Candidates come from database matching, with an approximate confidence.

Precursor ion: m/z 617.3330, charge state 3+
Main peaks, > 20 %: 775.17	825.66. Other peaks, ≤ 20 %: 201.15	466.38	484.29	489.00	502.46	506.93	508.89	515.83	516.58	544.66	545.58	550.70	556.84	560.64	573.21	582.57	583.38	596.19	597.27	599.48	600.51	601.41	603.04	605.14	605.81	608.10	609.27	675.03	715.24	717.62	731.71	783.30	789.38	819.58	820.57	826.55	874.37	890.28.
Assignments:
mz,ion
820.57,y7
489.00,y8^2
675.03,y11^2
731.71,y12^2
775.17,y13^2
825.66,y14^2
550.70,y14^3
201.15,b2
502.46,b5
515.83,b9^2
484.29,b5-H2O
Sequence: SITSLMQIRPDYANLK, 99%
Modifications: none
Elemental formula: C81H136N22O25S
Theoretical neutral mass: 1848.9768 Da
Precursor error: +0.2 ppm
Cleavages seen: 6 of 15
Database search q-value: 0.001
Order not fixed by the main ion series: S1-I2, M6-I8, P10-K16

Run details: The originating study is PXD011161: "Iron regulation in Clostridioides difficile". Taxonomy: Clostridioides difficile 050-P50-2011. Experimental condition: material: cells (cytoplasmic proteome); genotype: wild type; treatment: low iron; dose: 0.2 µM iron; time: exponential growth phase; medium: Clostridium difficile minimal medium (CDMM). Cleavage enzyme: trypsin. The fragmentation method was CID, and the measurements were made on LTQ Orbitrap Elite. Expect fragment mass errors of up to 0.5 m/z.